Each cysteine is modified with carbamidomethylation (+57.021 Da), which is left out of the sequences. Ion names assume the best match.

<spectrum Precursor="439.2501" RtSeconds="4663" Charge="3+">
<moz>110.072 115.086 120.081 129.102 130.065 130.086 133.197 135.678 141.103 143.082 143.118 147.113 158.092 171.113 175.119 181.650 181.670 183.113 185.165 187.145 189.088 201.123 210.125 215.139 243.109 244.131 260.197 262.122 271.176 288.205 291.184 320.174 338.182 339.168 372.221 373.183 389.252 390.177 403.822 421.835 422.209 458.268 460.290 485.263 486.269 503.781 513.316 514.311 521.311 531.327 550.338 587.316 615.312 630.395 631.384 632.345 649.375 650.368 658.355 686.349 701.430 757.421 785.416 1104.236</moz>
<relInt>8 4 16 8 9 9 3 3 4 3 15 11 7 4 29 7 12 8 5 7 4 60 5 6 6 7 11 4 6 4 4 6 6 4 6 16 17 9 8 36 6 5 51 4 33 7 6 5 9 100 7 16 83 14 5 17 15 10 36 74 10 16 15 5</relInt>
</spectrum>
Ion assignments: 175.119 (y1); 288.205 (y2); 389.252 (y3); 460.290 (y4); 531.327 (y5); 630.395 (y6); 701.430 (y7); 373.183 (b3); 486.269 (b4); 615.312 (b5); 686.349 (b6); 785.416 (b7); 158.092 (y1-17); 271.176 (y2-17); 372.221 (y3-17); 513.316 (y5-18); 587.316 (a5); 658.355 (a6); 757.421 (a7); 115.086 (AA-28 internal); 143.082 (AA internal); 143.118 (AV-28 internal); 171.113 (AV internal); 187.145 (TL-28 internal); 215.139 (TL internal); 244.131 (AAT internal)
Peptide matches:
1) RSELEAVAATLR (confidence 99%)
Chemical formula: C55H98N18O19; Calculated monoisotopic mass: 1314.7256 Da; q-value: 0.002; Cleavage: one end was not made by the enzyme; Stretches of unproven order: R1-E3

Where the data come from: Organism(s): Mycobacterium tuberculosis H37Rv. The peptides result from digestion with trypsin. Acquired on Orbitrap Eclipse.